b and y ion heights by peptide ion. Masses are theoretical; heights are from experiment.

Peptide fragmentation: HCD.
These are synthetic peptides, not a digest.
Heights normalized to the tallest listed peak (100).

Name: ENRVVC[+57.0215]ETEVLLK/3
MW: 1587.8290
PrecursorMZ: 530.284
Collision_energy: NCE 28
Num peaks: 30
147.113 27 y1
187.144 1 y3(2+)
250.135 10 b4(2+)
260.197 29 y2
299.669 7 b5(2+)
351.723 11 y6(2+)
373.281 24 y3
379.684 10 b6(2+)
400.194 14 b3
444.206 4 b7(2+)
472.349 37 y4
494.729 6 b8(2+)
496.260 30 y8(2+)
499.262 41 b4
545.794 4 y9(2+)
559.251 6 b9(2+)
598.331 57 b5
601.392 54 y5
608.785 4 b10(2+)
673.379 24 y11(2+)
702.440 100 y6
730.401 16 y12(2+)
758.361 14 b6
831.482 73 y7
887.404 11 b7
988.452 3 b8
991.513 61 y8
1090.581 4 y9
1117.494 3 b9
1216.563 1 b10

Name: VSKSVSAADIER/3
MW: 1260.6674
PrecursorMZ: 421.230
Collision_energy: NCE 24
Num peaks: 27
175.119 9 y1
187.108 6 b2
209.126 4 y3(2+)
266.640 4 y4(2+)
294.671 2 b6(2+)
302.158 7 y5(2+)
304.162 26 y2
315.203 2 b3
330.190 5 b7(2+)
337.677 2 y6(2+)
365.708 2 b8(2+)
402.235 6 b4
417.246 46 y3
423.222 4 b9(2+)
501.303 4 b5
532.273 100 y4
538.291 11 y10(2+)
581.807 44 y11(2+)
588.335 10 b6
603.310 60 y5
659.372 24 b7
674.347 18 y6
730.409 3 b8
761.379 12 y7
845.436 7 b9
860.447 4 y8
947.479 12 y9

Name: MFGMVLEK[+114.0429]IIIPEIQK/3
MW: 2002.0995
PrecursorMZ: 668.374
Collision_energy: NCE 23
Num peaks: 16
147.113 17 y1
279.116 21 b2
566.247 18 b5
582.301 21 b9(2+)
598.374 14 y9(2+)
614.351 100 y5
638.843 29 b10(2+)
679.331 15 b6
727.435 60 y6
808.373 12 b7
840.519 50 y7
863.003 91 y14(2+)
936.537 39 y15(2+)
1050.511 16 b8
1163.595 15 b9
1276.679 12 b10

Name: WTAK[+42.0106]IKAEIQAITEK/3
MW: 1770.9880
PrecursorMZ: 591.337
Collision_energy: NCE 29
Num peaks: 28
147.113 10 y1
276.155 6 y2
288.134 16 b2
345.195 2 y6(2+)
377.203 28 y3
401.737 4 y7(2+)
485.771 1 b8(2+)
490.287 12 y4
529.277 4 b4
542.313 1 b9(2+)
561.324 29 y5
565.824 14 y10(2+)
622.366 15 y11(2+)
641.861 1 b11(2+)
642.361 4 b5
689.383 22 y6
698.403 1 b12(2+)
707.419 24 y12(2+)
742.938 100 y13(2+)
793.462 78 y14(2+)
802.467 16 y7
813.448 13 b14(2+)
931.509 9 y8
970.536 4 b8
1002.547 21 y9
1083.620 2 b9
1130.642 10 y10
1243.726 4 y11

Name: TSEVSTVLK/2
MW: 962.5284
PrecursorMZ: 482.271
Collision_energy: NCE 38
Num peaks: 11
147.113 100 y1
189.087 99 b2
260.197 85 y2
318.130 12 b3
359.265 33 y3
417.198 13 b4
460.313 23 y4
547.345 80 y5
646.413 67 y6
775.456 36 y7
862.488 19 y8

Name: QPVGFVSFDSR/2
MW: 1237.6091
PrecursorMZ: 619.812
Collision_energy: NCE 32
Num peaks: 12
175.119 7 y1
226.119 2 b2
262.151 100 y2
325.187 4 b3
377.178 5 y3
524.246 9 y4
555.783 2 y10(2+)
710.347 57 y6
857.415 12 y7
914.437 33 y8
1013.505 24 y9
1110.558 1 y10

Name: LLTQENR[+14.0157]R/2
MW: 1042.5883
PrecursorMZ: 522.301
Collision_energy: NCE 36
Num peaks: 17
175.119 82 y1
227.175 100 b2
294.664 3 y4(2+)
328.223 16 b3
345.236 4 y2
358.694 16 y5(2+)
409.217 86 y6(2+)
456.282 2 b4
459.279 21 y3
465.759 77 y7(2+)
585.324 7 b5
588.321 12 y4
699.367 48 b6
716.380 14 y5
817.427 32 y6
869.484 15 b7
930.512 3 y7

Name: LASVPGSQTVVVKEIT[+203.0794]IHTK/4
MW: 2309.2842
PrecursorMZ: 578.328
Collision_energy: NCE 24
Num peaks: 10
185.128 31 b2
272.160 10 b3
371.229 19 b4
636.364 6 y9(2+)
647.361 100 y16(3+)
680.384 3 y17(3+)
685.898 17 y10(2+)
735.432 7 y11(2+)
785.956 13 y12(2+)
970.539 14 y16(2+)

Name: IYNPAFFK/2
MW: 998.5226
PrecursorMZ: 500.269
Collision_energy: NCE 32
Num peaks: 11
147.113 8 y1
277.155 33 b2
294.181 23 y2
305.173 6 y5(2+)
391.198 5 b3
441.250 36 y3
512.287 12 y4
609.340 100 y5
706.356 11 b6
723.382 81 y6
886.446 51 y7

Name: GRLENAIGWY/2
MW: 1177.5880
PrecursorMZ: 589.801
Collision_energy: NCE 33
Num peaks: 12
182.081 24 y1
214.130 1 b2
321.172 2 b6(2+)
368.160 7 y2
425.182 2 y3
456.257 5 b4
499.264 3 b9(2+)
570.299 6 b5
641.337 36 b6
754.421 50 b7
811.442 100 b8
997.521 17 b9

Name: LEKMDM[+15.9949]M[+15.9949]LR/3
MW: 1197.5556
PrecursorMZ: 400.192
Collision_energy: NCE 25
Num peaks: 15
175.119 11 y1
243.134 13 b2
288.203 12 y2
291.641 2 y4(2+)
309.152 3 b5(2+)
382.669 3 b6(2+)
414.674 3 y6(2+)
435.238 11 y3
478.722 69 y7(2+)
543.243 100 y8(2+)
582.274 9 y4
617.296 3 b5
697.301 15 y5
764.332 20 b6
828.341 24 y6

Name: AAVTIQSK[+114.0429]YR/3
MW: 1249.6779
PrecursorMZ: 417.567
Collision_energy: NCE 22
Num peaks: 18
143.081 48 b2
175.119 6 y1
242.150 18 b3
290.664 1 y3(2+)
334.180 7 y4(2+)
338.182 22 y2
343.198 18 b4
398.209 18 y5(2+)
454.751 43 y6(2+)
456.282 4 b5
505.275 63 y7(2+)
554.809 100 y8(2+)
580.320 14 y3
590.328 23 y9(2+)
667.352 76 y4
795.411 77 y5
908.495 20 y6
1009.543 10 y7

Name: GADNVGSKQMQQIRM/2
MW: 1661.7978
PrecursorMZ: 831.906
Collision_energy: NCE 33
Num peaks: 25
129.066 7 b2
244.093 11 b3
306.159 18 y2
358.136 24 b4
365.180 10 b8(2+)
419.243 10 y3
429.209 15 b9(2+)
457.204 16 b5
531.781 7 y8(2+)
547.302 13 y4
603.808 14 y10(2+)
653.342 11 y11(2+)
675.361 20 y5
679.330 4 b13(2+)
710.363 22 y12(2+)
757.381 6 b14(2+)
767.877 14 y13(2+)
803.395 6 y14(2+)
806.401 33 y6
857.411 6 b9
934.460 47 y7
1062.555 18 y8
1149.587 22 y9
1206.608 100 y10
1305.677 12 y11

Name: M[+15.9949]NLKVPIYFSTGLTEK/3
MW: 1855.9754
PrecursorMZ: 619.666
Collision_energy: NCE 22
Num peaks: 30
147.113 5 y1
276.155 4 y2
324.682 2 y6(2+)
350.197 11 b6(2+)
368.198 3 y7(2+)
377.203 6 y3
406.739 32 b7(2+)
441.732 23 y8(2+)
488.270 47 b8(2+)
490.287 5 y4
503.265 5 b4
523.264 30 y9(2+)
547.309 30 y5
561.804 33 b9(2+)
602.333 27 b5
605.320 11 b10(2+)
628.332 23 y11(2+)
648.356 37 y6
655.844 2 b11(2+)
677.866 6 y12(2+)
684.355 2 b12(2+)
735.388 100 y7
740.897 2 b13(2+)
812.470 46 b7
882.457 89 y8
975.533 26 b8
1045.520 58 y9
1122.602 2 b9
1158.604 2 y10
1255.657 4 y11